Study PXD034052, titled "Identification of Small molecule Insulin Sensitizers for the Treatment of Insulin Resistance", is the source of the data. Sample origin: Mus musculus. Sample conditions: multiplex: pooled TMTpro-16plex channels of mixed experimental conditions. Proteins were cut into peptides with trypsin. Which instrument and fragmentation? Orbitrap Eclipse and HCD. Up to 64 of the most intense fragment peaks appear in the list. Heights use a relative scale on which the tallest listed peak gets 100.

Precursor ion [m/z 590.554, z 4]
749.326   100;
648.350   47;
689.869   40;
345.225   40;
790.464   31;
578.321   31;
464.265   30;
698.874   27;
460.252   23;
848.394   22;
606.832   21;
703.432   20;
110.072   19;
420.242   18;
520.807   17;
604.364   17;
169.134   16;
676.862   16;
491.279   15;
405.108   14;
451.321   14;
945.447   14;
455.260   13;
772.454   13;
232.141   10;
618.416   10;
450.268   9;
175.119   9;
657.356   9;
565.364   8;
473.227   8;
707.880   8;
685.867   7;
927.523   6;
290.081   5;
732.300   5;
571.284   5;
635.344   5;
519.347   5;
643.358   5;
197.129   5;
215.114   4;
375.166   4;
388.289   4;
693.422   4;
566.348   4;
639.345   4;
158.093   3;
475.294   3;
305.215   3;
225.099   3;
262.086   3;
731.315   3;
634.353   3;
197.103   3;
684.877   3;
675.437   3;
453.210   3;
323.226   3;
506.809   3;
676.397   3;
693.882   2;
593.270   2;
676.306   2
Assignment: [+304.2071]-N[+0.9840]ALVSHLDGTTPVC[+57.0215]EDIGR - 99%
Modifications: a TMTpro tag on the N-terminus, deamidation on N1 and carbamidomethylation on C14 | Chemical formula: C93[13C]7H164N26[15N]2O35S | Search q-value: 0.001 | Source protein: Cytochrome b-c1 complex subunit 1, mitochondrial (Uqcrc1, Q9CZ13) | Protein positions: 397-415 | Residues the ladder does not order: C14-E15
Peaks accounted for: imm(H) at 110.072; y1-NH3 at 158.093; int(PV-CO) at 169.134; y1 at 175.119; int(SH-CO) at 197.103; int(PV) at 197.129; y2-NH3 at 215.114; int(SH) at 225.099; y2 at 232.141; int(C[+57.0215]E-CO) at 262.086; int(C[+57.0215]E) at 290.081; tag ion at 305.215; y3 at 345.225; y6++ at 375.166; int(C[+57.0215]ED) at 405.108; b1 at 420.242; int(SHLD) at 453.210; b6-H2O++ at 455.260; y4 at 460.252; b6++ at 464.265; y8++ at 473.227; b2 at 491.279; b7++ at 520.807; y5-H2O at 571.284; b8++ at 578.321; b3 at 604.364; b9++ at 606.832; b10-H2O++ at 648.350; b10++ at 657.356; a4 at 675.437; b11-H2O++ at 698.874; b4 at 703.432; b11++ at 707.880; y6-H2O at 731.315; y6-NH3 at 732.300; y6 at 749.326; b5-H2O at 772.454; b5 at 790.464; y7 at 848.394; b6 at 927.523; y8 at 945.447